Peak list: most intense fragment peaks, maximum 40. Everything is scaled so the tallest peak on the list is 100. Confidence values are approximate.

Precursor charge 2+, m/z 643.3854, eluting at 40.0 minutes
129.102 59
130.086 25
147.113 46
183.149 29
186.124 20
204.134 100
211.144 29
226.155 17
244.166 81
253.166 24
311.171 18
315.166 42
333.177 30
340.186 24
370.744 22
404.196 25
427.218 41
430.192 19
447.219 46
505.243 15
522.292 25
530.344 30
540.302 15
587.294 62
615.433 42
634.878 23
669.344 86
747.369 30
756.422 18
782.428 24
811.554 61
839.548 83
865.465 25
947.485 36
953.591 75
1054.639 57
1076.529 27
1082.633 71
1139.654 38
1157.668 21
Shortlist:
1. LRFILPVNEGK (99%)
Source protein: Ribosome maturation protein SBDS (SBDS, Q9Y3A5); Species: Homo sapiens
Labelled peaks:
129.102 59 y1-H2O
130.086 25 y1-NH3
147.113 46 y1
183.149 29 int. LP-CO
186.124 20 y2-H2O
204.134 100 y2
211.144 29 int. LP
226.155 17 none
244.166 81 none
253.166 24 b2-NH3
311.171 18 int. PVN
315.166 42 y3-H2O
333.177 30 y3
340.186 24 none
370.744 22 b6(2+)
404.196 25 none
427.218 41 none
430.192 19 y4-NH3
447.219 46 y4
505.243 15 none
522.292 25 none
530.344 30 b4
540.302 15 none
587.294 62 none
615.433 42 none
634.878 23 none
669.344 86 none
747.369 30 none
756.422 18 y7
782.428 24 none
811.554 61 a7
839.548 83 b7
865.465 25 none
947.485 36 none
953.591 75 b8
1054.639 57 a9
1076.529 27 none
1082.633 71 b9
1139.654 38 b10
1157.668 21 none

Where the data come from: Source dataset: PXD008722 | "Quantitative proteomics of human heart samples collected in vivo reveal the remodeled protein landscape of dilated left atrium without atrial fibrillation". Sampled organism(s): Homo sapiens. Deep label-free proteomics of cardiac biopsies taken during mitral valve surgery from patients with mitral valve regurgitation and dilated left atrium but no atrial fibrillation, comparing right atrium, left atrium and left ventricle. These runs cover only right atrial biopsies from three individuals, each pre-fractionated into 12 high-pH fractions. Sample details: material: right atrium biopsy; clinical group: mitral valve regurgitation; fraction: 6. Proteolytic enzyme: trypsin. Recorded with HCD fragmentation (instrument: Q Exactive).